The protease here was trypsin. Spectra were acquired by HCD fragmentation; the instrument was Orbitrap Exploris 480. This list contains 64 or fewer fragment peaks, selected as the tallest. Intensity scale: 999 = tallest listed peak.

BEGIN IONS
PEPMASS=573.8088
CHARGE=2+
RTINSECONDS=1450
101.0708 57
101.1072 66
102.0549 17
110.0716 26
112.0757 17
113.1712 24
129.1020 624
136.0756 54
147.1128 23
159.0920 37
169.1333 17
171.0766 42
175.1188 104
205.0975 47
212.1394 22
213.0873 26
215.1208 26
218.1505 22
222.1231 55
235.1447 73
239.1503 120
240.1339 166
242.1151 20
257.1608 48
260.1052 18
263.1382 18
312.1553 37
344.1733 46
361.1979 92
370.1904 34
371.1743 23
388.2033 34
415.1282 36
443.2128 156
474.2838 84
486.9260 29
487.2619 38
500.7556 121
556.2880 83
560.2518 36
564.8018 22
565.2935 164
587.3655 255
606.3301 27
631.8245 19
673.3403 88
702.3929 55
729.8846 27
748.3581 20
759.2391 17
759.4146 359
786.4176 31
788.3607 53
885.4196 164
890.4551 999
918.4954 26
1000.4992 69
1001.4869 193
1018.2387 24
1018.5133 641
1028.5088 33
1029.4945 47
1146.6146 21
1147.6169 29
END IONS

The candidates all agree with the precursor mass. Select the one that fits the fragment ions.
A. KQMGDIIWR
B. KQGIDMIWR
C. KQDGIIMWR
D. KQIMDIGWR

A. Ion matches (b and y): 13 for A, 8 for B, 6 for C and 6 for D.

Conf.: very strong, 99%
Peak identities:
* 175.12 = y1
* 361.20 = y2
* 474.28 = y3
* 587.37 = y4
* 702.39 = y5
* 759.41 = y6
* 890.46 = y7
* 1018.51 = y8
* 257.16 = b2
* 388.20 = b3
* 560.25 = b5
* 673.34 = b6
* 786.42 = b7
* 344.17 = y2-NH3
* 1000.50 = y8-H2O
* 1001.49 = y8-NH3
* 500.76 = y8-H2O^2
* 239.15 = b2-H2O
* 240.13 = b2-NH3
* 370.19 = b3-H2O
* 371.17 = b3-NH3
* 101.11 = a1
* 564.80 = precursor-H2O^2
* 565.29 = precursor-NH3^2
* 1146.61 = precursor
* 260.11 = QM internal
* 101.07 = immonium Q
* 159.09 = immonium W
* 1147.62 = precursor 13C